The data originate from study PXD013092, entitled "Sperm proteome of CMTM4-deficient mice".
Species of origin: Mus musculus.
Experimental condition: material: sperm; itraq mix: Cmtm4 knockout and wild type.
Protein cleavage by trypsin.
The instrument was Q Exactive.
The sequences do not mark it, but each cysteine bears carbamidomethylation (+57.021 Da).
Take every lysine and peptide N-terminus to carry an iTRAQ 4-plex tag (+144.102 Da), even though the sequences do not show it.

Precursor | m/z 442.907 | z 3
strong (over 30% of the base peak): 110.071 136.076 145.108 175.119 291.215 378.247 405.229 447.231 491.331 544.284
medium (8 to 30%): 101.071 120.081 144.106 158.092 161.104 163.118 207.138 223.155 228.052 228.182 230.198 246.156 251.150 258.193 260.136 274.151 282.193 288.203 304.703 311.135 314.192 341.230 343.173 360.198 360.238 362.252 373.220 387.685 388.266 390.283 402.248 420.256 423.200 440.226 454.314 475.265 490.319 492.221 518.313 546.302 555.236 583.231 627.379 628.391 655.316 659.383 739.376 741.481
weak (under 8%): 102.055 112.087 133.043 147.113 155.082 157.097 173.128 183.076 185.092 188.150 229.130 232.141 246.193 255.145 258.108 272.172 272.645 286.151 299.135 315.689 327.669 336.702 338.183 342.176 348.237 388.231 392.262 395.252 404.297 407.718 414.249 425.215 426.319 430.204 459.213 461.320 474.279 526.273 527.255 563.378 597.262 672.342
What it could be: {"IM[Oxidation]IHQPSGGAR": 0.99}
Formula: C53[13C]3H95N18[15N]O16S
Calculated mass: 1325.6996 Da
Intensity explained: 40%
Bonds covered: 9 of 10
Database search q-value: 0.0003
Observed mass: 1325.699 Da
Order taken from the database: none
Matched peaks:
101.071 Imm-Q
110.071 Imm-H
112.087 Imm-R-NH3
145.108 tag ion
158.092 y1-NH3
175.119 y1
229.130 y2-NH3
230.198 a1
246.156 y2
258.193 b1
272.645 y6 2+
286.151 y3-NH3
299.135 int PSGG
327.669 y7-H2O 2+
341.230 b2-CH4SO
343.173 y4-NH3
360.198 y4
405.229 b2
430.204 y5-NH3
447.231 y5
454.314 b3-CH4SO
490.319 a3
518.313 b3
526.273 y6-H2O
527.255 y6-NH3
544.284 y6
655.316 y7-NH3
672.342 y7